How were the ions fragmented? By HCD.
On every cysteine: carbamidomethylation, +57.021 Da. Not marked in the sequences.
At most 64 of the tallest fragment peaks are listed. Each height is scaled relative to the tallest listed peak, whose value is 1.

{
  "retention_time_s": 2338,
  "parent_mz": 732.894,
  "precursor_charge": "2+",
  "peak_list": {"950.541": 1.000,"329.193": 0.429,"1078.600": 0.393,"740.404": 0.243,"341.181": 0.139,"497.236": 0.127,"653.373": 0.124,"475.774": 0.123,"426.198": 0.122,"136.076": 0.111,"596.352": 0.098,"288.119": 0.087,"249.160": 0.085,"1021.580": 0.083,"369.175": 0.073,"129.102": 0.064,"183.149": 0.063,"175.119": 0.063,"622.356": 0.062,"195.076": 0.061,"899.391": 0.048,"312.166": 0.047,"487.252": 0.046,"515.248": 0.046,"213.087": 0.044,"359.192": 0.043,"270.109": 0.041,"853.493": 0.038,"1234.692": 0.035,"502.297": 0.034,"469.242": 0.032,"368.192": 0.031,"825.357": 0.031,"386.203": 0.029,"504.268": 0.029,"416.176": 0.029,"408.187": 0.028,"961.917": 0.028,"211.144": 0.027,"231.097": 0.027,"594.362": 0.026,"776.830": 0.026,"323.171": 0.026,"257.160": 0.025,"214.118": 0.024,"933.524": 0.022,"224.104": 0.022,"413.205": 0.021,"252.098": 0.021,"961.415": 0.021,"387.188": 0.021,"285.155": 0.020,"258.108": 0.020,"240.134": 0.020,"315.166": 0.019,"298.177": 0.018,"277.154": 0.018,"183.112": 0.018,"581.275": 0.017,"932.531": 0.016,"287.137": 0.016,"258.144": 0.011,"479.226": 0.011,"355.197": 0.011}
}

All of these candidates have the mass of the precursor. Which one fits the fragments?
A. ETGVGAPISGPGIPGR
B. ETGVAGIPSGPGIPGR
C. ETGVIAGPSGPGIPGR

Chosen: A (ETGVGAPISGPGIPGR). b and y ions with a match: 15 for A, 13 for B and 10 for C.

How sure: near certain
Interpreted peaks: 175.119 y1; 329.193 y3; 596.352 y6; 653.373 y7; 740.404 y8; 853.493 y9; 950.541 y10; 475.774 y10²⁺; 1021.580 y11; 1078.600 y12; 1234.692 y14; 231.097 b2; 288.119 b3; 387.188 b4; 515.248 b6; 312.166 y3-NH3; 932.531 y10-H2O; 933.524 y10-NH3; 213.087 b2-H2O; 270.109 b3-H2O; 369.175 b4-H2O; 426.198 b5-H2O; 497.236 b6-H2O; 359.192 a4; 487.252 a6; 183.149 int. PI-CO; 211.144 int. PI; 214.118 int. GVG; 240.134 int. TGV-H2O; 258.144 int. TGV; 285.155 int. GVGA; 298.177 int. PIS; 315.166 int. TGVG; 355.197 int. PISG